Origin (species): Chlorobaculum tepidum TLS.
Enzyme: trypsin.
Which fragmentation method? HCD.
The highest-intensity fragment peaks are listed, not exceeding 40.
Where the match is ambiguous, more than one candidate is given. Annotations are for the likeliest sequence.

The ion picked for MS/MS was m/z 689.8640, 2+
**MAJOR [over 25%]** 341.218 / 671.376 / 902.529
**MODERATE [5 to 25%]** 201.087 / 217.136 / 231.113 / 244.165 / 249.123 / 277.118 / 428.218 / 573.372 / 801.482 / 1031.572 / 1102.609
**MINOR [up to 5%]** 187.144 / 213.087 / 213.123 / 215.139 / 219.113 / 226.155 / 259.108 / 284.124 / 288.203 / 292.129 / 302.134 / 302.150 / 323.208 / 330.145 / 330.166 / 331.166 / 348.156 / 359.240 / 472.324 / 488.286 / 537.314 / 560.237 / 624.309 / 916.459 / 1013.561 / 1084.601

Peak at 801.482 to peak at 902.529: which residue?
A gap of 101.047 fits threonine (T), residue mass 101.048.

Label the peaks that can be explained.
y6-NH3 671.38, y8 902.53, a2 249.12, y10 1102.61, y7 801.48, y9 1031.57, y5 573.37, b2 277.12, int(AE) 201.09, y3 359.24, b3-H2O 330.15, b2-H2O 259.11, y9-H2O 1013.56, int(AET-H2O) 284.12, y4 472.32, int(AET) 302.13, int(TL-CO) 187.14, b3 348.16, int(TLD) 330.17, int(FA) 219.11, y2 288.20, int(TL) 215.14, b5-H2O 560.24, y10-H2O 1084.60

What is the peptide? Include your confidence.
  EFAETLDTIAIR 0.99

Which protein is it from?
Malonyl CoA-acyl carrier protein transacylase (fabD, Q8KAP1), residues 206 to 217.

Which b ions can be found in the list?
b2 and b3.

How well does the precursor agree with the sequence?
Taking 689.8643 as the calculated m/z, the error equals -0.4 ppm.